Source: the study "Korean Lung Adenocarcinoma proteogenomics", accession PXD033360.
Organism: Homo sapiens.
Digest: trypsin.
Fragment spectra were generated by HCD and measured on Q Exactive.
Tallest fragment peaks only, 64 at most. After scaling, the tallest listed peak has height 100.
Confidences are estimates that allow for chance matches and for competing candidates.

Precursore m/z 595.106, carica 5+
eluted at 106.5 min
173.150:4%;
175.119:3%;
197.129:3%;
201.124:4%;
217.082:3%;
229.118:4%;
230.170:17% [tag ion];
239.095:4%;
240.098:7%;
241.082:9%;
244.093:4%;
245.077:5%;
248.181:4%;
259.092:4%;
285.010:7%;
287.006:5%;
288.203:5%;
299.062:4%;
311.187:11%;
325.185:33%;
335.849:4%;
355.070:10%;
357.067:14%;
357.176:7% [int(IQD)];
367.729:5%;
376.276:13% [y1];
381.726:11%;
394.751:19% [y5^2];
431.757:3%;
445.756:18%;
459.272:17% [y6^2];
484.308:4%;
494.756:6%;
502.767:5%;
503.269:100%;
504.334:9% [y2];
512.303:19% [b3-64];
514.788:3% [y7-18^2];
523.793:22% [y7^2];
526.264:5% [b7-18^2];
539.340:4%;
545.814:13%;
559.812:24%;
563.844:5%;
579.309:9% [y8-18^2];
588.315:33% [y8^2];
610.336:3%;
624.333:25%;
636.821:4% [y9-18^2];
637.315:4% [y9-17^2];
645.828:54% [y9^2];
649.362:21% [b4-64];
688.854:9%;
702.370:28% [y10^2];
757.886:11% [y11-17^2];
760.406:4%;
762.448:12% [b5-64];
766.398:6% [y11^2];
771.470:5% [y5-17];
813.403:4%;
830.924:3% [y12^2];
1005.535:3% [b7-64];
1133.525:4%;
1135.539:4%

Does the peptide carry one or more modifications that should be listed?
Yes. On the peptide: a TMT 6/10/11-plex tag on the N-terminus, oxidation on M1 and a TMT 6/10/11-plex tag on K21.

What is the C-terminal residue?
It is lysine (K).

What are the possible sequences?
(tmt)-M(ox)QAHIQDLEEQLDEEEGARQK(tmt)
Confidence: 0.90

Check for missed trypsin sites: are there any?
1 in total, after R19.